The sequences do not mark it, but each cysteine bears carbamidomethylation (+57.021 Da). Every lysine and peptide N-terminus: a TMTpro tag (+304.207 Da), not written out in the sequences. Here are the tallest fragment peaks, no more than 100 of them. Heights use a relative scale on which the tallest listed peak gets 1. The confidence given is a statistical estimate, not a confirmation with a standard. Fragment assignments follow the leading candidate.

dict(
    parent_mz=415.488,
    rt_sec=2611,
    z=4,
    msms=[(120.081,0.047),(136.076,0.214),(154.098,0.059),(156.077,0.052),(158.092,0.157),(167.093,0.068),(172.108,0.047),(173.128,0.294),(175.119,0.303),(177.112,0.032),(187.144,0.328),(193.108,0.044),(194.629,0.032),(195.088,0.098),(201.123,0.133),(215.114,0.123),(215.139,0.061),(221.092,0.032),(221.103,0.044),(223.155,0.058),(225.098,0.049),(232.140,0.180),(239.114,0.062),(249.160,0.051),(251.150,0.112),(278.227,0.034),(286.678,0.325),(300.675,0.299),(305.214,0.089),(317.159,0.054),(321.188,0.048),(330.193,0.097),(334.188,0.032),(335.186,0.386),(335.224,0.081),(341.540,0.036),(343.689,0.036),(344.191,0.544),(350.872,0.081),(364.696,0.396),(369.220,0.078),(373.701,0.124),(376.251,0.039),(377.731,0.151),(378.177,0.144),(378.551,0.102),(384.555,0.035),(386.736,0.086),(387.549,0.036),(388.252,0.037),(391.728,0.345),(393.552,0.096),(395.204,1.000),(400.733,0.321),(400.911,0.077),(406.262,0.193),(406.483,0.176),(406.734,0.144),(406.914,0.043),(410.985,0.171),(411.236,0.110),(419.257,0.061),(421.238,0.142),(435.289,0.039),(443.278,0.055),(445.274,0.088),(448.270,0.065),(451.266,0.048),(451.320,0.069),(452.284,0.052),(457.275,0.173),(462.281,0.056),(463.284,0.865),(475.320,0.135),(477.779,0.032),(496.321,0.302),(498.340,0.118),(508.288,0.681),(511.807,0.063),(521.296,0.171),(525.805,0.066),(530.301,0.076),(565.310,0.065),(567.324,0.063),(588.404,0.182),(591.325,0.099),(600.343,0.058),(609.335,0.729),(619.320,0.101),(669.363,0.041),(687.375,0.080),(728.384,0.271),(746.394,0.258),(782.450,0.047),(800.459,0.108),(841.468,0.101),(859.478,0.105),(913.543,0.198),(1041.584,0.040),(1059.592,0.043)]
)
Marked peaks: 175.119 -> y1 +R; 232.140 -> y2 +G; 395.204 -> y3 +Y; 508.288 -> y4 +L; 609.335 -> y5 +T; 746.394 -> y6 +H; 373.701 -> y6^2; 859.478 -> y7 +L; 1059.592 -> y9 +SL; 530.301 -> y9^2; 406.262 -> b1 +T; 463.284 -> b2 +G; 600.343 -> b3 +H; 300.675 -> b3^2; 687.375 -> b4 +S; 344.191 -> b4^2; 800.459 -> b5 +L; 400.733 -> b5^2; 913.543 -> b6 +L; 457.275 -> b6^2; 525.805 -> b7^2 +H; 350.872 -> b7^3; 384.555 -> b8^3 +T; 158.092 -> y1-NH3; 215.114 -> y2-NH3; 378.177 -> y3-NH3; 591.325 -> y5-H2O; 728.384 -> y6-H2O; 364.696 -> y6-H2O^2; 841.468 -> y7-H2O; 421.238 -> y7-H2O^2; 477.779 -> y8-H2O^2; 1041.584 -> y9-H2O; 521.296 -> y9-H2O^2; 445.274 -> b2-H2O; 669.363 -> b4-H2O; 335.186 -> b4-H2O^2; 782.450 -> b5-H2O; 391.728 -> b5-H2O^2; 448.270 -> b6-H2O^2; 567.324 -> b8-H2O^2; 435.289 -> a2; 410.985 -> parent-H2O^4; 167.093 -> int(GH-CO); 173.128 -> int(SL-CO); 187.144 -> int(TL-CO); 195.088 -> int(GH); 201.123 -> int(SL); 215.139 -> int(TL); 221.092 -> int(YG); 221.103 -> int(HT-H2O); 223.155 -> int(LH-CO); 225.098 -> int(HS); 239.114 -> int(HT); 251.150 -> int(LH); 451.266 -> int(HSLL); 136.076 -> imm Y; 305.214 -> cleaved tag; 411.236 -> parent-H2O^4 13C
Top hit: TGHSLLHTLYGR (0.99)
Elemental formula: C68[13C]7H120N20[15N]2O20 | Calculated mass: 1657.9225 Da | Bond coverage: 11 of 11 | Measured neutral mass: 1657.923 Da | Order not fixed by the main ion series: none

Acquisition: Species: Mus musculus. Sample conditions: extract: streptavidin-enriched biotinylated proteins; fraction: fraction 10. Proteolysis was carried out with trypsin. Dissociation method: HCD.